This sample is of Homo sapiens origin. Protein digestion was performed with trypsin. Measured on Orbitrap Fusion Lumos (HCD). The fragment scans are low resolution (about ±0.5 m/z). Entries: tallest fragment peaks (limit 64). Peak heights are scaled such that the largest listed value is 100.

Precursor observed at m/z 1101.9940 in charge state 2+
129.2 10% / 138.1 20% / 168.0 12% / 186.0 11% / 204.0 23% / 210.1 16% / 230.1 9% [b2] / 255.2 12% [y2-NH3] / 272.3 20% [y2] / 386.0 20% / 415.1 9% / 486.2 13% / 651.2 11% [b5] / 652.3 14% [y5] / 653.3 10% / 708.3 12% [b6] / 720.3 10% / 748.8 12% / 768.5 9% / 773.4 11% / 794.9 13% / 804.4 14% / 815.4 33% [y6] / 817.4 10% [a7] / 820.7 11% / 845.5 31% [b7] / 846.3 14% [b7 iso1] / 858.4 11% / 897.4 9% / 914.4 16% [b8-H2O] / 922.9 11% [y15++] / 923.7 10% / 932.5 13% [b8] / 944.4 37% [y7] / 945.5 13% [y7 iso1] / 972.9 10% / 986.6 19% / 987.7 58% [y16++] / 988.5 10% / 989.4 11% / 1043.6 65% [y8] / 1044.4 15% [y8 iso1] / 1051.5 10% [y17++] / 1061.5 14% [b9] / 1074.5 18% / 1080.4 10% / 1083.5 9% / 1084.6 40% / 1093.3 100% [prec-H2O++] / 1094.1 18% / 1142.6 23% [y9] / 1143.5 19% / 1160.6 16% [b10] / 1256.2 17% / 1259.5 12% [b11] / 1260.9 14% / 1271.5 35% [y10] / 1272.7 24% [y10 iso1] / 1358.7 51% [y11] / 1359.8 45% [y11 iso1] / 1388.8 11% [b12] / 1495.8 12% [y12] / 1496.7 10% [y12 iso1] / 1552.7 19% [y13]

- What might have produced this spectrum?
  TKEEYGHSEVVEYYCNPR
Confidence in the match: 0.99

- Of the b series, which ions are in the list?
  b2, b5, b6, b7, b8, b9, b10, b11 and b12.

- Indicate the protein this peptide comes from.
  Complement factor H (CFH, P08603), residues 645 to 662.